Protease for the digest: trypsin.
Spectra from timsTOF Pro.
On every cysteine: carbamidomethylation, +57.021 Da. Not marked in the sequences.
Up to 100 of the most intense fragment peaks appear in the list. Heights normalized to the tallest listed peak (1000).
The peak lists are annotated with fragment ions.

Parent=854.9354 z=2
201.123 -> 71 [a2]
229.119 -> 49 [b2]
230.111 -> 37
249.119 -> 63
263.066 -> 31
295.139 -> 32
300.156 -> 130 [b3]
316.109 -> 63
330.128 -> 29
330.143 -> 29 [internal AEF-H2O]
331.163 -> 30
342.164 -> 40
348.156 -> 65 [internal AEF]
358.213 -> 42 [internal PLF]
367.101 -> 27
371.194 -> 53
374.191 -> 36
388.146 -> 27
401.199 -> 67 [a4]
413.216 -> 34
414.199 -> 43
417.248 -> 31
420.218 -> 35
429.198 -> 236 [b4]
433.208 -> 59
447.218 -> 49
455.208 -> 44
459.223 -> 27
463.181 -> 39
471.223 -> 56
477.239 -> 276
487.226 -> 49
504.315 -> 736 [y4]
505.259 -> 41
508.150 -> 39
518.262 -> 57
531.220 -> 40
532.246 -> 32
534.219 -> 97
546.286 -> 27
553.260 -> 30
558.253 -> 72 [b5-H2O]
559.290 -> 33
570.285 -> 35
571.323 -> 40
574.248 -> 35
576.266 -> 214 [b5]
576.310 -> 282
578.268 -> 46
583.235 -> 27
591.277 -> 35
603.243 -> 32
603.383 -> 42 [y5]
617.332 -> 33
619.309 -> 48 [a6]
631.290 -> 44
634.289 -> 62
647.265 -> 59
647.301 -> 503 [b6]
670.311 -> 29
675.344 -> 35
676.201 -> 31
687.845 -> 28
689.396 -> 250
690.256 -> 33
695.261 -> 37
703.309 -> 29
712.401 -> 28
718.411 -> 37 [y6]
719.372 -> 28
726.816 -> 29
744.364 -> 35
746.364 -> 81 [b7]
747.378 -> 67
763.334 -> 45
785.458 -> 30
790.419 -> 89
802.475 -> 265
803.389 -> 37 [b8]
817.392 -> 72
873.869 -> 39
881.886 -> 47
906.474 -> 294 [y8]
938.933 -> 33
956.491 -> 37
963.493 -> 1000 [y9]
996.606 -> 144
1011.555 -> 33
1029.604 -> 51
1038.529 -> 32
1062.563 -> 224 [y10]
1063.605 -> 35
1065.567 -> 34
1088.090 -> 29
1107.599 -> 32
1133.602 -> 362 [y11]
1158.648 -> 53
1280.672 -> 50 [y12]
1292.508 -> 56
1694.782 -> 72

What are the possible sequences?
1. DIAEFAVGGMDVPLFK (99%)

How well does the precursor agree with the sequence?
The calculated m/z comes out at 854.9344, for an error of +1.2 ppm.

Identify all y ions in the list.
y4, y5, y6, y8, y9, y10, y11 and y12.